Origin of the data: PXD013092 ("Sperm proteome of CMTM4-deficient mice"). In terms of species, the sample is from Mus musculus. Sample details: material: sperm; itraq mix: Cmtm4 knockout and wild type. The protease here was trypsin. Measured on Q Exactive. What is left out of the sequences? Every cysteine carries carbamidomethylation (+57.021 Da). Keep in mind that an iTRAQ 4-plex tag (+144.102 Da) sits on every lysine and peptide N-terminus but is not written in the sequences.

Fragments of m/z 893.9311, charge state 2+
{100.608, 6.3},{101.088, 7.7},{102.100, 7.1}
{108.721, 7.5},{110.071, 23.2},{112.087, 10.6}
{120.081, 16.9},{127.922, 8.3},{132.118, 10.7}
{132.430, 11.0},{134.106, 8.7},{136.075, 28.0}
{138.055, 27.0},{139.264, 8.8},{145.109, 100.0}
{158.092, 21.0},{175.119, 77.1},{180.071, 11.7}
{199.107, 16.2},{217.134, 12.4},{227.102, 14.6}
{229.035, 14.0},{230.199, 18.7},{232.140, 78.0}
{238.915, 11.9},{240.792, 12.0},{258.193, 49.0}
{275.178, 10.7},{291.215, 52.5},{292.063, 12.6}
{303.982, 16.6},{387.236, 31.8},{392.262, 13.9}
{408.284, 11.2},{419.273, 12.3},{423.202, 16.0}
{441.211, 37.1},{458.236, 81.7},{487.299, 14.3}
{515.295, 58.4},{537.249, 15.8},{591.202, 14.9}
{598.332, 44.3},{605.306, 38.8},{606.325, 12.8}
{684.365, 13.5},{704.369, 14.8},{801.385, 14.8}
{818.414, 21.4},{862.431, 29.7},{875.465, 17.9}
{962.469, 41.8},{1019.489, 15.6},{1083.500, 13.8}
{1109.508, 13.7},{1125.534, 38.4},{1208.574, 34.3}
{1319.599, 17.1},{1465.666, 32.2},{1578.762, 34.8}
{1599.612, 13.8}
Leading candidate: LEQM[+15.9949]YGSNVFPEGR
Certainty: 99%
Elemental formula: C75[13C]3H119N20[15N]O25S
Calculated mass: 1785.8478 Da
Mass error: -0.1 ppm
Explained intensity: 65%
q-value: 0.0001
Protein: Sperm equatorial segment protein 1 (Spesp1, Q9D5A0)
Location: 308-321
Order not shown by the fragments: G6-S7, P11-E12
What each peak is:
{100.608, 6.3} ?,{101.088, 7.7} ?,{102.100, 7.1} ?
{108.721, 7.5} ?,{110.071, 23.2} ?,{112.087, 10.6} Imm-R-NH3
{120.081, 16.9} Imm-F,{127.922, 8.3} ?,{132.118, 10.7} ?
{132.430, 11.0} ?,{134.106, 8.7} ?,{136.075, 28.0} Imm-Y
{138.055, 27.0} ?,{139.264, 8.8} ?,{145.109, 100.0} cleaved tag
{158.092, 21.0} y1-NH3,{175.119, 77.1} y1,{180.071, 11.7} ?
{199.107, 16.2} internal-PE-CO,{217.134, 12.4} ?,{227.102, 14.6} internal-PE
{229.035, 14.0} ?,{230.199, 18.7} a1,{232.140, 78.0} y2
{238.915, 11.9} ?,{240.792, 12.0} ?,{258.193, 49.0} b1
{275.178, 10.7} ?,{291.215, 52.5} ?,{292.063, 12.6} ?
{303.982, 16.6} ?,{387.236, 31.8} b2,{392.262, 13.9} ?
{408.284, 11.2} ?,{419.273, 12.3} ?,{423.202, 16.0} ?
{441.211, 37.1} y4-NH3,{458.236, 81.7} y4,{487.299, 14.3} a3
{515.295, 58.4} b3,{537.249, 15.8} ?,{591.202, 14.9} ?
{598.332, 44.3} b4-CH4SO,{605.306, 38.8} y5,{606.325, 12.8} ?
{684.365, 13.5} ?,{704.369, 14.8} y6,{801.385, 14.8} y7-NH3
{818.414, 21.4} y7,{862.431, 29.7} ?,{875.465, 17.9} ?
{962.469, 41.8} y9,{1019.489, 15.6} b8-CH4SO,{1083.500, 13.8} b8
{1109.508, 13.7} ?,{1125.534, 38.4} y10,{1208.574, 34.3} y11-CH4SO
{1319.599, 17.1} ?,{1465.666, 32.2} y13-CH4SO,{1578.762, 34.8} ?
{1599.612, 13.8} ?